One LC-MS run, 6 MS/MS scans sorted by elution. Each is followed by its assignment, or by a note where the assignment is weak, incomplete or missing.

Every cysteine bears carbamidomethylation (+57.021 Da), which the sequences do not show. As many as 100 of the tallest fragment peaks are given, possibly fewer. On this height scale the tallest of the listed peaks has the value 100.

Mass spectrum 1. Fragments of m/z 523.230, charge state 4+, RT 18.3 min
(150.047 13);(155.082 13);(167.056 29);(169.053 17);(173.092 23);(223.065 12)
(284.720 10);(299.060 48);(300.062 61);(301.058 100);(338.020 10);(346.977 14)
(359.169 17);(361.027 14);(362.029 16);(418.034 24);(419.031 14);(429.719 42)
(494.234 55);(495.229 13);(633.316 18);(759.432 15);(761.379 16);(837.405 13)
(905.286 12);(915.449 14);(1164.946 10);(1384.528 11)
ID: no peptide assigned

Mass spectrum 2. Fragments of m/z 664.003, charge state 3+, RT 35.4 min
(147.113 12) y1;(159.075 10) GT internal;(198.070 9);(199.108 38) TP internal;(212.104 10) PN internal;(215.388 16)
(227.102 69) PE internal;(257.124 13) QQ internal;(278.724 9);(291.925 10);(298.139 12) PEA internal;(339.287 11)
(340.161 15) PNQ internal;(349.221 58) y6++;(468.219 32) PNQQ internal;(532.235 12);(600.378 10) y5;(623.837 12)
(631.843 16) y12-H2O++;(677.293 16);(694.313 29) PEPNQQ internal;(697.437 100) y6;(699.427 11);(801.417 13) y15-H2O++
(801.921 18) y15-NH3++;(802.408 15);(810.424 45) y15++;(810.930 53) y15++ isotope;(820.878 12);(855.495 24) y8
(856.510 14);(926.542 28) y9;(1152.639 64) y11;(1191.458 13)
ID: GSPEPNQQPEAGTPSLRPK 90%

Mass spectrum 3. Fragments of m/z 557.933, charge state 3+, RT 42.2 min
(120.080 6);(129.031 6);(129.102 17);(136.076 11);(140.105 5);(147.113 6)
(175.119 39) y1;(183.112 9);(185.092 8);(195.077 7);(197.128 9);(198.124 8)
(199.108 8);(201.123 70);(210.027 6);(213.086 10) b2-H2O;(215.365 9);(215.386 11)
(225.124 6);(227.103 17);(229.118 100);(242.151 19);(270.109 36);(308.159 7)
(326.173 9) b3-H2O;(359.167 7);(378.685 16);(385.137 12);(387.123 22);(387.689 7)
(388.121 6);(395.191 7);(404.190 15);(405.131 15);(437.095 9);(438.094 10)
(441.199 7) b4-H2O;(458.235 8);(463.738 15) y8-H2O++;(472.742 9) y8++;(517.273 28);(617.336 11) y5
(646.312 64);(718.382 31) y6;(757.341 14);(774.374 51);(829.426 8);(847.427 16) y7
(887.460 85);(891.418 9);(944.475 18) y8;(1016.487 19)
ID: ETLDPGDPETNNTIR 90%

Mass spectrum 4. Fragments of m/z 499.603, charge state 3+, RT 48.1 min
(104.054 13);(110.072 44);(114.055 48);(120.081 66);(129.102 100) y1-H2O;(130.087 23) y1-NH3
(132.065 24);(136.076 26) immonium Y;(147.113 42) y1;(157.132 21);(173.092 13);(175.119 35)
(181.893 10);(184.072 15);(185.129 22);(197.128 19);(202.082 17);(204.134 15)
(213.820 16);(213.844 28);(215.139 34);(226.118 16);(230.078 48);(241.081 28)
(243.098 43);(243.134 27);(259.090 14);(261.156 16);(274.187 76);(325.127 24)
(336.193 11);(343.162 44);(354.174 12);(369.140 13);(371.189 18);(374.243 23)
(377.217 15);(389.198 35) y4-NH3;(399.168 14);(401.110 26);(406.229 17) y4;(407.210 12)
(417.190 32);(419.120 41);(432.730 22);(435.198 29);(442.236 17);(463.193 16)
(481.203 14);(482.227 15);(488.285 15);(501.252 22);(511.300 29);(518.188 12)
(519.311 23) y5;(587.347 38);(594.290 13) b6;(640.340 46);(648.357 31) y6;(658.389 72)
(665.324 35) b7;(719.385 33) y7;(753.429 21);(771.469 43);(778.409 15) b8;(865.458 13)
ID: KTGSYGALAEITASK 99%

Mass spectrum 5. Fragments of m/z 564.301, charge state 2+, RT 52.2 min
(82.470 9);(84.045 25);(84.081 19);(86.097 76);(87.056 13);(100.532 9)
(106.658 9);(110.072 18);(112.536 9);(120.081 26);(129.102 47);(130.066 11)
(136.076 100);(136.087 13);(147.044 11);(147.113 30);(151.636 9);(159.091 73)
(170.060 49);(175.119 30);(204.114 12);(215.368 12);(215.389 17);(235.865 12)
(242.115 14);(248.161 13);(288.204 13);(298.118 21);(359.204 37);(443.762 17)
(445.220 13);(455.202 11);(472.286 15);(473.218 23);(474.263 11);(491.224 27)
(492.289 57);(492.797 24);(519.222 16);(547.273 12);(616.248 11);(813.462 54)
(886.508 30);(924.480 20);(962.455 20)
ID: none found

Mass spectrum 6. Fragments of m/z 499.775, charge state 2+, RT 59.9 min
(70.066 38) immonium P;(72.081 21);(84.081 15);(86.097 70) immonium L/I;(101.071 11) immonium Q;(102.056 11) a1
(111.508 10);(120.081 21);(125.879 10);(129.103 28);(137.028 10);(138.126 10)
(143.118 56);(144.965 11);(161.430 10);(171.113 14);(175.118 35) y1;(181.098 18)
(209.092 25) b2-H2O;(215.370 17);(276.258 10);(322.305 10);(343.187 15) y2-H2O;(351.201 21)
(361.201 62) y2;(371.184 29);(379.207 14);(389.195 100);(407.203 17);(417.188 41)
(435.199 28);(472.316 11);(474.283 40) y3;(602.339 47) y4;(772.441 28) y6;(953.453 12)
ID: EPGLQIWR 90%

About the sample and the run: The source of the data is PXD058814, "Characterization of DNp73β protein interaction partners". organism=Homo sapiens. The sample: strain: Saos-2; material: cells; genotype: adenoviral overexpression of DNp73beta; extract: co-immunoprecipitate. The digestion used trypsin. MS2 spectra: HCD, acquired on Q Exactive HF.